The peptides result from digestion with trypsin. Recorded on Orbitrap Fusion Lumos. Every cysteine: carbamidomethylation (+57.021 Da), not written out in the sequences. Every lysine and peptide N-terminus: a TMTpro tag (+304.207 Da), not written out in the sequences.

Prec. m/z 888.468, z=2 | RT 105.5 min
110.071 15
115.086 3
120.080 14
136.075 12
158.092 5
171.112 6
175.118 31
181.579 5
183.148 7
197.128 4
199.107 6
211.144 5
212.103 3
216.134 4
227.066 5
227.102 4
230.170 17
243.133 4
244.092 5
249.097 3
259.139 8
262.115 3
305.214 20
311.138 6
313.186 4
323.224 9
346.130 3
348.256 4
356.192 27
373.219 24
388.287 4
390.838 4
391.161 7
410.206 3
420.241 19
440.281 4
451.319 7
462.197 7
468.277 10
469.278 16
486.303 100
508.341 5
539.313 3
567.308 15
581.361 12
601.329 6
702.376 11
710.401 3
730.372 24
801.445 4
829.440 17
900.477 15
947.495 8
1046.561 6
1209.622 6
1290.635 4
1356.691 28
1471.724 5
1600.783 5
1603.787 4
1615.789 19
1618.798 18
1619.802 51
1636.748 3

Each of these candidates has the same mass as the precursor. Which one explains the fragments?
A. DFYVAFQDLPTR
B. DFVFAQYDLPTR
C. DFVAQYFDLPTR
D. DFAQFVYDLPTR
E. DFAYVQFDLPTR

Selected: A, DFYVAFQDLPTR.

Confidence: firm
Interpreted peaks: y1 +R 175.12, y3 +PT 373.22, y4 +L 486.30, y5 +D 601.33, y8 +AFQ 947.50, y9 +V 1046.56, y10 +Y 1209.62, y11 +F 1356.69, b1 +D 420.24, b2 +F 567.31, b3 +Y 730.37, b4 +V 829.44, b5 +A 900.48, b8 +FQD 1290.64, y1-NH3 158.09, y2-NH3 259.14, y3-NH3 356.19, y4-NH3 469.28, a2 539.31, a3 702.38, a4 801.45, int VA 171.11, int LP-CO 183.15, int PT 199.11, int LP 211.14, int QD 244.09, int FY 311.14, int FQD 391.16, int FYV 410.21, int AFQD 462.20, immonium F 120.08, immonium Y 136.08, cleaved tag 305.21